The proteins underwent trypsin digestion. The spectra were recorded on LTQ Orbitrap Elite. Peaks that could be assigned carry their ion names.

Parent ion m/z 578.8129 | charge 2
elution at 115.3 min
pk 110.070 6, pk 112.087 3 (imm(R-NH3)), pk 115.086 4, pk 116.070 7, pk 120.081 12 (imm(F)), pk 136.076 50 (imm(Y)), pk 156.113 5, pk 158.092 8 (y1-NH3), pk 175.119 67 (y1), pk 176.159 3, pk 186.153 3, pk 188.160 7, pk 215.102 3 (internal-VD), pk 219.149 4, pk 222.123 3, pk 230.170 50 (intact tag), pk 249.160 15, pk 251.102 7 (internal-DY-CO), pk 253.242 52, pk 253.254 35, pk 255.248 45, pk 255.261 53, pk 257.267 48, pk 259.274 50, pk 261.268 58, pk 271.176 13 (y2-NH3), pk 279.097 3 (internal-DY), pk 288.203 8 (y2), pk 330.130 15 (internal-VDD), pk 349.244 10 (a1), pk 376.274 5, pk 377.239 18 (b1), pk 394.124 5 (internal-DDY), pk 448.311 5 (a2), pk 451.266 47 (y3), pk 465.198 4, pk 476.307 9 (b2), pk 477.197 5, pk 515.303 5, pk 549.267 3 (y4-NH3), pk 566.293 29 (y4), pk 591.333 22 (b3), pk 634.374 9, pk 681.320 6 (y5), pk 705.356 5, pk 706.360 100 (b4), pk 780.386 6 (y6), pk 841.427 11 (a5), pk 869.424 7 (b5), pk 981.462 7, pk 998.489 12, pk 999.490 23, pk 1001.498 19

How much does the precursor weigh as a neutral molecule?
1155.611 Da, calculated as (m/z − 1.00728) × 2.

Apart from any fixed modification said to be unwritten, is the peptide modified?
Yes, specifically a TMT 6/10/11-plex tag on the N-terminus.

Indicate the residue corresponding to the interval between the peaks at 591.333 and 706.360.
Gap 115.027: aspartate (D), residue mass 115.027.

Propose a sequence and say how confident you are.
[TMT6plex]-FVDDYIR
Confidence: firm

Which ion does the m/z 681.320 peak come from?
That's y5 at m/z 681.320, in other words the last 5 residues (DDYIR), charge 1+.